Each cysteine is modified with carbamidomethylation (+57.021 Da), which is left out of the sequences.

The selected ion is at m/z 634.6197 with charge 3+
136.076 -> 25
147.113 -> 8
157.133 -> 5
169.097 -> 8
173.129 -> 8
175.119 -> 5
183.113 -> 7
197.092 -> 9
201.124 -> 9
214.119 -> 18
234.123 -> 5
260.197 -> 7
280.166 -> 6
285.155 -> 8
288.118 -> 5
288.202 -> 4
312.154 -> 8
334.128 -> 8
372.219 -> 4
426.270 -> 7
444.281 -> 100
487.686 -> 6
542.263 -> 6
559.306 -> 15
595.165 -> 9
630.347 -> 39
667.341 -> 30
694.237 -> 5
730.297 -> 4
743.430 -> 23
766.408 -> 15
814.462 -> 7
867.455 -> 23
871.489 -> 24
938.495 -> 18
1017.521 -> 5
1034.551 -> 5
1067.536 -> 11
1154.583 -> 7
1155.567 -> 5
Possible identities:
- VNAEQVSSYGALADPSLK, carrying an iron(III) ion in place of three protons (+52.911 Da) at an undetermined site 0.90
Precursor neutral mass: 1900.837 Da
Matched peaks:
y4	444.281
y6	630.347
imm Y	136.076
y9	871.489
y7	743.430
b2	214.119
y5	559.306
b5	595.165
b2-NH3	197.092
int. SL	201.124
int. SL-CO	173.129
y1	147.113
b3	285.155
int. SL-H2O	183.113
y2	260.197
y4-H2O	426.270
y8	814.462
b6	694.237
y10	1034.551
y10-NH3	1017.521
y7++	372.219

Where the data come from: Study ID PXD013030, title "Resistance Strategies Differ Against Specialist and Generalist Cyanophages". Conditions of this sample: organism: Synechococcus; treatment: cyanophage infection. Protein digestion was performed with trypsin. The instrument in this experiment was Q Exactive; ions were fragmented by HCD.